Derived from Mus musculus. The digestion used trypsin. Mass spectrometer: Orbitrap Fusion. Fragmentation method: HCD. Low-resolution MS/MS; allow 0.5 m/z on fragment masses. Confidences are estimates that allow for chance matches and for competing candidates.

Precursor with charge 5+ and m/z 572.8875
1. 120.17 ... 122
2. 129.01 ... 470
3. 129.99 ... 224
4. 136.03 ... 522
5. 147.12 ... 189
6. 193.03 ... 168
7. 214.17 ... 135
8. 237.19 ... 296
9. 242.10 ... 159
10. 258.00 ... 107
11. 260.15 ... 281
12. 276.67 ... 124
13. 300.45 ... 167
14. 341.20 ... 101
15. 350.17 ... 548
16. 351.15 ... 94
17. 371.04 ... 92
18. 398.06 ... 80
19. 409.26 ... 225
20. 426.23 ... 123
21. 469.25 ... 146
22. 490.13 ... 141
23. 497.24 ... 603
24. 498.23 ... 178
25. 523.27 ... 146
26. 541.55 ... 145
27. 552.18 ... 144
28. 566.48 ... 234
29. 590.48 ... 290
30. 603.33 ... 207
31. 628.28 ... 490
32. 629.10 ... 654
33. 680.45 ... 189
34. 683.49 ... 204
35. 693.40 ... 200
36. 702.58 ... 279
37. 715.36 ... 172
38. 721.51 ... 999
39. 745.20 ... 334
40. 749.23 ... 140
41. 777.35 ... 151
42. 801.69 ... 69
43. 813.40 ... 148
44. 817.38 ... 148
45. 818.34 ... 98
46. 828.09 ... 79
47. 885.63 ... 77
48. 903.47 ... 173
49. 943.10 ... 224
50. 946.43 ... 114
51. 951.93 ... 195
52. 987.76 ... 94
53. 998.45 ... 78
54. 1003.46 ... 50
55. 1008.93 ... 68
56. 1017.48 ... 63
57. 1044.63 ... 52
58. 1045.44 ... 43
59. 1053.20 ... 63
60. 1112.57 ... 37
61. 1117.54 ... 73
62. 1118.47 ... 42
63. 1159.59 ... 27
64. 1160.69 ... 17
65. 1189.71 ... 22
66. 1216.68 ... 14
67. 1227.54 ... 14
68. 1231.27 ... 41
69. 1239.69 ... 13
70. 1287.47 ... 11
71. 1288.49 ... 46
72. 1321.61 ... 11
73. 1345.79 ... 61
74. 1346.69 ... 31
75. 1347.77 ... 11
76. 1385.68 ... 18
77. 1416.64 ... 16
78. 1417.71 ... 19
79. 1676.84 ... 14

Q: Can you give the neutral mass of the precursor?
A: 2859.401 Da, which is the difference m/z − 1.00728 multiplied by 5.

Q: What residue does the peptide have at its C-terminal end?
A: The residue is lysine (K).

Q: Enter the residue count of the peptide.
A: It contains 24 residues.

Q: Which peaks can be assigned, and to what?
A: immonium F (120.17) | y1-H2O (129.01) | immonium Y (136.03) | y1 (147.12) | b2 (237.19) | y2-H2O (242.10) | y2 (260.15) | y5²⁺ or b6-H2O²⁺ (341.20) | b3 (350.17) | b3 M+1 (351.15) | y6²⁺ (409.26) | a4 (469.25) | b4 (497.24) | b4 M+1 (498.23) | y8²⁺ (523.27) | b5 (628.28) | y15³⁺ (629.10) | y5 (680.45) | y16³⁺ (683.49) | y11²⁺ (693.40) | y17³⁺ (702.58) | y18³⁺ (721.51) | y19³⁺ (745.20) | b8 (813.40) | y6 (817.38) | y6 M+1 (818.34) | y13²⁺ (828.09) | y14²⁺ (885.63) | y15²⁺ (943.10) | y7 (946.43) | y17²⁺ (1053.20) | y19²⁺ (1117.54) | y9 (1159.59) | y9 M+1 (1160.69) | y10 (1288.49) | y11 (1385.68)

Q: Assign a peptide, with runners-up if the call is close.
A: {"VHLFMAGGYDDRIPENVEHYKELK": 0.99}

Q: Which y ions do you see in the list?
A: y1, y2, y5, y6, y7, y8, y9, y10, y11, y13, y14, y15, y16, y17, y18 and y19.

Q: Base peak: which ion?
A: m/z 721.51 = y18³⁺; the last 18 residues (GGYDDRIPENVEHYKELK), charge 3+.

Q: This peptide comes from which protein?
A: Alpha-1,3/1,6-mannosyltransferase ALG2 (Alg2, Q9DBE8), residues 262 to 285.